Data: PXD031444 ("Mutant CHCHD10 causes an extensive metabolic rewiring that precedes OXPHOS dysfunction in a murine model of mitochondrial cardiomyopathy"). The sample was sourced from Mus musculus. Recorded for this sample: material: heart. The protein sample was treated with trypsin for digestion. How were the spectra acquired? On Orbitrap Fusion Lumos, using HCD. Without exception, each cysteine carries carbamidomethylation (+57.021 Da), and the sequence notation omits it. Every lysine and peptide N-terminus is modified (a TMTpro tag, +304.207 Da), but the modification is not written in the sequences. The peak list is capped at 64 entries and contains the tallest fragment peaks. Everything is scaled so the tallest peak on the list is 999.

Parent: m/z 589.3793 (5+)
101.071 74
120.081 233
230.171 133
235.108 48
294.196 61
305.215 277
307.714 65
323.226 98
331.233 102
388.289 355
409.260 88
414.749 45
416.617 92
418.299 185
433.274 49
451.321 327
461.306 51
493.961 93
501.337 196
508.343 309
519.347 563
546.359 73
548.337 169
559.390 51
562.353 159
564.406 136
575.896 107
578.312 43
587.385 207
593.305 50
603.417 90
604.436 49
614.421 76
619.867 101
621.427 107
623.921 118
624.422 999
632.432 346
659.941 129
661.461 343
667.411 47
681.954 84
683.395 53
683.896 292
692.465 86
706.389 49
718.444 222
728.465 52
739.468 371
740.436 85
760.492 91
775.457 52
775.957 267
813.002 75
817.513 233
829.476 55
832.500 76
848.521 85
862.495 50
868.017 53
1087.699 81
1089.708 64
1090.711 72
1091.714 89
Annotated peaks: 451.32 y1, 564.41 y2, 661.46 y3, 331.23 y3(2+), 575.90 y5(2+), 624.42 y6(2+), 416.62 y6(3+), 659.94 y7(2+), 728.47 y12(3+), 418.30 b1, 519.35 b2, 632.43 b3, 760.49 b4, 817.51 b5, 681.95 b7(2+), 739.47 b8(2+), 813.00 b9(2+), 848.52 b10(2+), 501.34 b2-H2O, 614.42 b3-H2O, 604.44 a3, 548.34 int(KD), 587.39 int(PGK), 603.42 int(GLK), 718.44 int(GLKD), 101.07 Imm-Q, 120.08 Imm-F, 305.22 intact tag
Proposed peptide: LTIQGLKDFAPGKPLK, very high
Formula: C113[13C]28H236N24[15N]8O33
Monoisotopic mass: 2941.8475 Da
Mass error: +4.3 ppm
Bonds covered: 13 of 15
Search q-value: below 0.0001
Organism: Mus musculus
Neutral mass: 2941.860 Da
Residues whose order the peaks leave open: L6-K7, G12-K13